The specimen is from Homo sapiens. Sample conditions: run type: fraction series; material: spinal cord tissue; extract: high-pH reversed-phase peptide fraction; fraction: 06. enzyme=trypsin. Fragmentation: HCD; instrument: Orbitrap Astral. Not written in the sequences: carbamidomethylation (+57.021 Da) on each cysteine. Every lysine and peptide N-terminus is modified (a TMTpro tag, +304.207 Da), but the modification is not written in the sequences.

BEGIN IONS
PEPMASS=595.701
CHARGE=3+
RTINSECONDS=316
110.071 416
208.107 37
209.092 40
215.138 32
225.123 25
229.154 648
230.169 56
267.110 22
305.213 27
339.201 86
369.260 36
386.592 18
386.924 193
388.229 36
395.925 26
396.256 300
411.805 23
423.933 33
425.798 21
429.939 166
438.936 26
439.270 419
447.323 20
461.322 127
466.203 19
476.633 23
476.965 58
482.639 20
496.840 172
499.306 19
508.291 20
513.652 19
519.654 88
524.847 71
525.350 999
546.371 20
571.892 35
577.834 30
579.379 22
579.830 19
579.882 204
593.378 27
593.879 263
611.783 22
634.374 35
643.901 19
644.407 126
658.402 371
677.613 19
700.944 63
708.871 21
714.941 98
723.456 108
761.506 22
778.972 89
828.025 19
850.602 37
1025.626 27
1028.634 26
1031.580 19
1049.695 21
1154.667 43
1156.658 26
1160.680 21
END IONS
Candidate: KLAAGHELQPL
Estimated probability: 0.99
Close rivals: none close
Monoisotopic mass: 1784.0805 Da
Intensity explained: 55%
Backbone bonds with an ion: 9 of 10
Protein match: Gap junction alpha-1 protein (GJA1, P17302)
Protein positions: 346-356
Taxon: Homo sapiens
Specificity: one end was not made by the enzyme
Matched peaks: 110.071 [immonium H] | 229.154 [y(2)] | 267.110 [internal HE] | 305.213 [cleaved tag] | 339.201 [y(3)-H2O] | 369.260 [b(1)²⁺] | 425.798 [b(2)²⁺] | 461.322 [b(3)²⁺] | 496.840 [b(4)²⁺] | 525.350 [b(5)²⁺] | 593.879 [b(6)²⁺] | 658.402 [b(7)²⁺] | 714.941 [b(8)²⁺] | 778.972 [b(9)²⁺] | 850.602 [b(2)] | 1049.695 [b(5)]